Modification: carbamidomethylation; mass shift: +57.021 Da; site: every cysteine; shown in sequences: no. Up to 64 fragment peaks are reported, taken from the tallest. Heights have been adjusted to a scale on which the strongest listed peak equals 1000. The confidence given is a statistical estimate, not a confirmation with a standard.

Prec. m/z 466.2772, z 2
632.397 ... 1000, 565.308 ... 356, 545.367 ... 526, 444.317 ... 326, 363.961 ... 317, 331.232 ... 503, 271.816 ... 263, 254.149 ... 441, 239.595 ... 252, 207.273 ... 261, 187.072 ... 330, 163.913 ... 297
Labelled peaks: 331.232 (y3 +ALK), 444.317 (y4 +I), 545.367 (y5 +T), 632.397 (y6 +S), 187.072 (b2 +EG)
Rank 1: EGLSTIALK 0.99
Mods: none
Formula: C41H74N10O14
Theoretical neutral mass: 930.5386 Da
Precursor error: +1.3 ppm
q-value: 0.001
Neutral mass: 930.540 Da
Order not shown by the fragments: E1-G2, A7-K9

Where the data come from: The sample was prepared from Nicotiana benthamiana. Conditions of this sample: material: leaf; treatment: biotin labelling; extract: streptavidin enrichment of biotinylated proteins. The digesting enzyme was trypsin. Fragmentation by HCD; spectra measured on Q Exactive.